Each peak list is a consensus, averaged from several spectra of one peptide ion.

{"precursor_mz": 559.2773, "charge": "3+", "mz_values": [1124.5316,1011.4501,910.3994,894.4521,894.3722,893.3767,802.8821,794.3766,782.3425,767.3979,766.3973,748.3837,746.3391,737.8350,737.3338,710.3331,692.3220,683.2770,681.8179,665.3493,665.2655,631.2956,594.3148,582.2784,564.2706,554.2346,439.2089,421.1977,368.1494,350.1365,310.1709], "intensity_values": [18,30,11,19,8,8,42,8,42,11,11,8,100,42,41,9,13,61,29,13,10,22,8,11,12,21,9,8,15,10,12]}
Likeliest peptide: ALETHLTQVEDEYK
Match probability: 99%
Modified residues: none
Molecular formula: C73H114N18O27
Theoretical neutral mass: 1674.8101 Da
Intensity explained: 89%
Order not shown by the fragments: Y13-K14
Peak assignments:
746.3391  y(12)++
683.2770  y(5)
737.8350  y(12)-H2O++ iso1
802.8821  y(13)++
782.3425  y(6)
737.3338  y(12)-H2O++
1011.4501  y(8)
681.8179  y(11)++
631.2956  y(10)++
554.2346  y(4)
894.4521  b(8)
1124.5316  y(9)
368.1494  internal-ETH
665.3493  b(6)
310.1709  y(2)
910.3994  y(7)
766.3973  b(7)
665.2655  y(5)-H2O
350.1365  internal-ETH-H2O
439.2089  y(3)
421.1977  y(3)-H2O
894.3722  y(7)-NH3 iso1
893.3767  y(7)-NH3
748.3837  b(7)-H2O

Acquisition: Sample source (organism): Zea mays. The data were collected using CID fragmentation.